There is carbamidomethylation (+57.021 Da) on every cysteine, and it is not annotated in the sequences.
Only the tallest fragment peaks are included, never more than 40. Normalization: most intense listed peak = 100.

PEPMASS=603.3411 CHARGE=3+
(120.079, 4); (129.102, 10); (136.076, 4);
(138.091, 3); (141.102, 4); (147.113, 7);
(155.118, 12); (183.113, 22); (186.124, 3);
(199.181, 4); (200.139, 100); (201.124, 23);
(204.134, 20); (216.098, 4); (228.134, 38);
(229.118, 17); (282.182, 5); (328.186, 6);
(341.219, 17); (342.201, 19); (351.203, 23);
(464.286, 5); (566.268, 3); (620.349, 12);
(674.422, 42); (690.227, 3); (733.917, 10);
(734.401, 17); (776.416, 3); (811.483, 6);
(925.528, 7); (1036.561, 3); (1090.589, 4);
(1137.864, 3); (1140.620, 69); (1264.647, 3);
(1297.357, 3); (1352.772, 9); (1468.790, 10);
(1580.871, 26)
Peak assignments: 147.113: y1 +K; 204.134: y2 +G; 351.203: y3 +F; 464.286: y4 +L; 674.422: y6 +PL; 811.483: y7 +H; 925.528: y8 +N; 1140.620: y10 +SQ; 620.349: y11 2+ +V; 1352.772: y12 +L; 734.401: y13 2+ +D; 1580.871: y14 +I; 228.134: b2 +NL; 341.219: b3 +I; 129.102: y1-H2O; 186.124: y2-H2O; 1036.561: y9-NH3; 200.139: a2; 201.124: int ID-CO; 216.098: int SQ; 229.118: int ID; 328.186: int DLV; 342.201: int LID; 120.079: imm. F
Likeliest peptide: NLIDLVSQNHPLLFGK
Chance of being right: 0.99
Other contenders: -
Precursor error: +1.2 ppm
Matched intensity: 84%
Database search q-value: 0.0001
Source protein: Karyopherin beta (PF3D7_0524000, Q8I3M5)
Species: Plasmodium falciparum
Observed mass: 1807.001 Da
Order not fixed by the main ion series: N1-L2, S7-Q8, P11-L12

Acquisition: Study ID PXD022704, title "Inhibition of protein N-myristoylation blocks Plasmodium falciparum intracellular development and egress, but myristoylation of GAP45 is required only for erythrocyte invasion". The material is from Plasmodium falciparum 3D7. Saponin-lysed parasites; YnMyr-labelled proteins clicked to AzTB biotin, neutravidin-enriched, reduced, alkylated, on-bead trypsin digested, StageTip desalted; nanoLC C18 50 cm, Q Exactive DDA HCD, label-free quantification. Digestion protease: trypsin. Analysis was carried out on Q Exactive.